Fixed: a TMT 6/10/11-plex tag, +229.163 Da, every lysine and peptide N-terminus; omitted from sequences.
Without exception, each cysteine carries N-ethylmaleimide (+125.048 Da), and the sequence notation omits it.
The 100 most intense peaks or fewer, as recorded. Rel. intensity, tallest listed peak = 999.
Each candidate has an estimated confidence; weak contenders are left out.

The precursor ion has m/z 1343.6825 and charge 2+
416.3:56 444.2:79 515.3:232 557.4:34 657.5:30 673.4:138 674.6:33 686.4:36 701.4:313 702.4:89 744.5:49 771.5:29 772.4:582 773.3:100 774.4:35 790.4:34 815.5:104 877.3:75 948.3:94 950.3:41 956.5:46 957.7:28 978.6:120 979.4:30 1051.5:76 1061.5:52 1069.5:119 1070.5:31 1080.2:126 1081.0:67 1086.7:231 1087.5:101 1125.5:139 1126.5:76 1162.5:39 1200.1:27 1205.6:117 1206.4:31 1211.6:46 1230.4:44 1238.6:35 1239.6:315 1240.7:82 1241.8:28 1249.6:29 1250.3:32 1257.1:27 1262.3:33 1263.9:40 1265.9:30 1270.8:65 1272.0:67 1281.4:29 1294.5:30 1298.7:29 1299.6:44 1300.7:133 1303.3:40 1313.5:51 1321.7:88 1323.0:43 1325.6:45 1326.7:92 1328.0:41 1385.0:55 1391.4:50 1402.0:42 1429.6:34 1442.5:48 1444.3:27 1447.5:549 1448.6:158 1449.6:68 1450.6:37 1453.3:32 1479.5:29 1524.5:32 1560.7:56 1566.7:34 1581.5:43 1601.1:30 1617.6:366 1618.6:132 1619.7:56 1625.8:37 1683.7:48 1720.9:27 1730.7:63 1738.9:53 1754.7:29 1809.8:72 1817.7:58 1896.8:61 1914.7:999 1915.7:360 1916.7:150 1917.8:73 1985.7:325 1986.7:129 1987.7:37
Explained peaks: 416.3 a2; 444.2 b2; 515.3 b3; 673.4 a4; 701.4 b4; 702.4 b4 isotope; 772.4 b5; 773.3 b5 isotope; 790.4 y6; 877.3 y7; 948.3 y8; 956.5 b7; 1051.5 b8-H2O; 1061.5 y9; 1069.5 b8; 1070.5 b8 isotope; 1086.7 y20(2+); 1126.5 b9; 1162.5 y10; 1211.6 a10; 1239.6 b10; 1240.7 b10 isotope; 1429.6 y13-H2O; 1447.5 y13; 1448.6 y13 isotope; 1560.7 y14; 1617.6 y15; 1618.6 y15 isotope; 1625.8 b14; 1720.9 b15-H2O; 1730.7 y16; 1738.9 b15; 1809.8 b16; 1817.7 y17; 1914.7 y18; 1915.7 y18 isotope; 1985.7 y19; 1986.7 y19 isotope
Interpretation: DVAWAPSIGLPTSTIASCSQDGR [confident]
PTMs: only the fixed ones | Molecular formula: C113[13C]4H185N30[15N]O39S | Monoisotopic mass: 2685.3271 Da | Mass error: +8.7 ppm | Matched intensity: 66% | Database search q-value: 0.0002 | Taxon: Mus musculus | Neutral mass: 2685.350 Da | Stretches of unproven order: D1-V2, P11-S13, C18-R23

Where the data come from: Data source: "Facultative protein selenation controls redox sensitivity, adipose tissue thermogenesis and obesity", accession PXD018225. The origin of the sample is Mus musculus. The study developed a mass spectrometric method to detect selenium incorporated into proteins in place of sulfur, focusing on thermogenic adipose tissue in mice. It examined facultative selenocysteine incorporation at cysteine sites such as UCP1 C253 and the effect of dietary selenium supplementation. Enzymatic digestion was performed using trypsin. The peptide ions were fragmented by CID; the mass spectrometer was LTQ Orbitrap Velos. The fragment scans are low resolution (about ±0.5 m/z).